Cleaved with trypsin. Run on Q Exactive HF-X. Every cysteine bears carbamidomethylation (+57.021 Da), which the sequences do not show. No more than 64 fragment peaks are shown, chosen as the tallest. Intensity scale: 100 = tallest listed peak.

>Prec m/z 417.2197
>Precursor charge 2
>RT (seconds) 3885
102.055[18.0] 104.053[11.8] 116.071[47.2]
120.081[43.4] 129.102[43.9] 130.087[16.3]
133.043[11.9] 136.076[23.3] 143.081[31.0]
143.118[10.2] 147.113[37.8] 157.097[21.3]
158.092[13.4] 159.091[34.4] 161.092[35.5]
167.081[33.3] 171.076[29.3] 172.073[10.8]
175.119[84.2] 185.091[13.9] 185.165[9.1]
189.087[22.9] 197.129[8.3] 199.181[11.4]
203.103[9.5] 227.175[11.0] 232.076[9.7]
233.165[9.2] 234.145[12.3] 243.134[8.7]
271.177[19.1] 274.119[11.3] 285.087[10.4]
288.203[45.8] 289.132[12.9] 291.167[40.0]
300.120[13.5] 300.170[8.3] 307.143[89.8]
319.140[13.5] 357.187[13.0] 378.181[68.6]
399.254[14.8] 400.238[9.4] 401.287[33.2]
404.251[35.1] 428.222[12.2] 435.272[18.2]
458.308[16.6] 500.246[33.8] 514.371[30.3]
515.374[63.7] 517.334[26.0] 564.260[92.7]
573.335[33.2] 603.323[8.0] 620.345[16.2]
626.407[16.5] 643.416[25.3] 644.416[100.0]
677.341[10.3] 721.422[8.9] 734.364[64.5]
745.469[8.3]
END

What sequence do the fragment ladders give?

The precursor's neutral mass is 832.425 Da, given m/z 417.2197 and charge 2+.

y-ion series, C-terminus onward, starting at 19.018 (water plus a proton):
y1 147.113: +128.095 = K
y2 307.143: +160.030 = C(+57.02)
y3 378.181: +71.038 = A
y4 564.260: +186.079 = W
y5 677.341: +113.081 = L/I
y6 734.364: +57.023 = G
Difference between MH+ and the last y ion: 99.07 = V

VGIWACK is the matched peptide, and its calculated mass is 832.427 Da. The masses do not tell L from I, so that choice is not read from the ladders.

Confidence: 0.99
Assigned peaks:
* 564.260 = y4+
* 307.143 = y2+
* 378.181 = y3+
* 734.364 = y6+
* 129.102 = a2+
* 147.113 = y1+
* 159.091 = W immonium
* 157.097 = b2+
* 130.087 = y1-NH3+
* 289.132 = y2-H2O+
* 133.043 = C(cam) immonium
* 274.119 = y4-NH3++
* 677.341 = y5+